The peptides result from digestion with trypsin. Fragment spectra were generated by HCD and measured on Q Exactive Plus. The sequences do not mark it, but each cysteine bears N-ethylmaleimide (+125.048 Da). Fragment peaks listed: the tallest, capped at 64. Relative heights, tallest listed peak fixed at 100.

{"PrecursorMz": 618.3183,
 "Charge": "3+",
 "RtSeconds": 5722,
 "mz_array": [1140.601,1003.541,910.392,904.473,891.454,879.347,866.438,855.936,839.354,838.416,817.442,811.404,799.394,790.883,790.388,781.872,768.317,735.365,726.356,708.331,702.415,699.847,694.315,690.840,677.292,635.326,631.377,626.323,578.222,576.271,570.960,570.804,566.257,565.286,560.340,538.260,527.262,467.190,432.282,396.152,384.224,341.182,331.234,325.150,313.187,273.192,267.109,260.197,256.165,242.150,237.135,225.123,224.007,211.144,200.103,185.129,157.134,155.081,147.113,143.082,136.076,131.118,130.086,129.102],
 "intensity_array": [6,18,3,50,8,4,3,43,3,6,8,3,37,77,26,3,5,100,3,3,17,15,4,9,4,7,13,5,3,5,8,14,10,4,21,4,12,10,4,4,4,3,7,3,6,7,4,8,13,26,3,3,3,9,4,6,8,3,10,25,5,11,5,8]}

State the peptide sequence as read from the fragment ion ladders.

Charge 3+ and m/z 618.3183 put the neutral mass of the precursor at 1851.933 Da.

y ladder as read from the C-terminus, with water plus a proton (19.018) as the base:
y1 147.113: +128.095 = K
y2 260.197: +113.084 = L/I
y3 331.234: +71.037 = A
y4 432.282: +101.048 = T
y(n) 560.340: +128.058 = a mass that would fit Q, or A + G
y(n) 631.377: +71.037 = A
y(n) 702.415: +71.038 = A
y(n) 817.442: +115.027 = D
y(n) 904.473: +87.031 = S
y(n) 1003.541: +99.068 = V
y(n) 1140.601: +137.060 = H
End of the y ladder to MH+: 712.34 = a gap, not read here

The b series goes from the N-terminus, and its starting value is a proton (1.007):
b2 143.082: +142.075 = a gap consistent with A + A
b3 256.165: +113.083 = L/I
b4 384.224: +128.059 = Q

Across the two ladders, b 384.224 to the complement of y 1140.601: 329.12 = a mass that would fit C(+125.05) + T

Putting the steps together: [gap 142.075]LQ[gap 329.12]HVSDAA[gap 128.058]TALK. This is not a full sequence. L stands for leucine or isoleucine, which have the same mass.

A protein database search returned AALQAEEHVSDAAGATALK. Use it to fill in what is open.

The gap of 142.075 is AA, calculated 142.074.
The gap of 329.12 is AEE, calculated 329.122.
The gap of 128.058 is GA, calculated 128.059.
Whole peptide: calculated 1851.933 Da, measured 1851.933.

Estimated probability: 0.99
Annotation:
129.102  y1-H2O
130.086  y1-NH3
143.082  b2
147.113  y1
157.134  internal AL-CO
185.129  internal AL
200.103  internal QA
237.135  internal HV
242.150  internal LQ
256.165  b3
260.197  y2
267.109  internal EH
313.187  internal ALQ
331.234  y3
384.224  b4
396.152  internal EEH
432.282  y4
467.190  internal AEEH
560.340  y6
570.804  y12^2+
570.960  y17^3+
576.271  b11^2+
626.323  y13-H2O^2+
631.377  y7
635.326  y13^2+
690.840  y14-H2O^2+
699.847  y14^2+
702.415  y8
726.356  y15-H2O^2+
735.365  y15^2+
790.388  y16-H2O^2+
790.883  y16-NH3^2+
799.394  y16^2+
817.442  y9
855.936  y17^2+
891.454  y18^2+
904.473  y10
1003.541  y11
1140.601  y12